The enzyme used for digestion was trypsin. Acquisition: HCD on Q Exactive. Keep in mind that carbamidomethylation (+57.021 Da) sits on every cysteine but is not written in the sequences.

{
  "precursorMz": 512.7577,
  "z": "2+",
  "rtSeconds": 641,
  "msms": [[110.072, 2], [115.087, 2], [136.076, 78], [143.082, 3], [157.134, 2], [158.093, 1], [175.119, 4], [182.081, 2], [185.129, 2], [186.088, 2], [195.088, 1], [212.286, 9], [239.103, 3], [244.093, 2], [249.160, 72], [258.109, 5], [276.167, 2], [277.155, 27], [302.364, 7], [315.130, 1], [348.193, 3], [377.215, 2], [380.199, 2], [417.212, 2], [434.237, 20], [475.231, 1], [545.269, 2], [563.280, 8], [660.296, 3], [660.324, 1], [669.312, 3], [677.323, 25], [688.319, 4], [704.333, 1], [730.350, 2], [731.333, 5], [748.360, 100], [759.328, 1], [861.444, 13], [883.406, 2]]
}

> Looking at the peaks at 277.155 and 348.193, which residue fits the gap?
The step is 71.038; alanine (A) has residue mass 71.037 and matches it.

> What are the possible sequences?
YLANEGTTR
Confidence: confident
Next best: none

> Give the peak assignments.
175.119 y1; 276.167 y2; 377.215 y3; 434.237 y4; 563.280 y5; 677.323 y6; 748.360 y7; 861.444 y8; 277.155 b2; 348.193 b3; 158.093 y1-NH3; 417.212 y4-NH3; 545.269 y5-H2O; 660.296 y6-NH3; 730.350 y7-H2O; 731.333 b7-H2O; 249.160 a2; 157.134 int(LA-CO); 185.129 int(LA); 186.088 int(AN); 244.093 int(NE); 315.130 int(ANE); 136.076 imm(Y)

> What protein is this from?
Uncharacterized protein (C3928_15080, A0A2S6EU98), residues 137 to 145; number of other genes with the same peptide: 4.

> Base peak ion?
Identity of m/z 748.360: y7 - the last 7 residues (ANEGTTR), charge 1+.

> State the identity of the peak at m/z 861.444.
That's y8 at m/z 861.444, in other words the last 8 residues (LANEGTTR), charge 1+.